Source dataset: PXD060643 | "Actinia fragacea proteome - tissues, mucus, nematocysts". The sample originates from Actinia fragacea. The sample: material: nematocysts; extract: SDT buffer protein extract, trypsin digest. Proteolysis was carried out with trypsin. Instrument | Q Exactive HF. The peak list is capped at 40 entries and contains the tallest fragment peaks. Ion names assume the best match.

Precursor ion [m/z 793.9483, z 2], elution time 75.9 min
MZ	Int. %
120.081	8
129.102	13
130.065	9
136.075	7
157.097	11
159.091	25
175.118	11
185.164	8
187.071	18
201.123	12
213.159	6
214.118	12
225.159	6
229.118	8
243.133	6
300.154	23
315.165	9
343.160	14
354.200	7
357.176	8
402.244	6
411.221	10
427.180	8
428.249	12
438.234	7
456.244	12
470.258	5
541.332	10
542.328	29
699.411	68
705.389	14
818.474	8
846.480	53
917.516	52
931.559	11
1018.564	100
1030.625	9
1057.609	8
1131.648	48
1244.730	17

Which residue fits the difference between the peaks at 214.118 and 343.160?
The gap comes to 129.042. The residue that fits is glutamate (E), residue mass 129.043.

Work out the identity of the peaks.
120.081 → Imm-F
129.102 → a2
157.097 → b2
175.118 → y1
187.071 → internal GE
201.123 → internal SI
214.118 → b3
243.133 → internal EL
300.154 → internal GEL
315.165 → a4
343.160 → b4
402.244 → y3
428.249 → a5
438.234 → b5-H2O
456.244 → b5
699.411 → y6
846.480 → y7
917.516 → y8
1018.564 → y9
1131.648 → y10
1244.730 → y11

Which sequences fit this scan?
GVGELLTAFPSILNR
Confidence in the match: 0.99

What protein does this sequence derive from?
Uncharacterized protein LOC116295926 (LOC116295926, A0A6P8I4M2, Actinia tenebrosa), residues 313 to 327.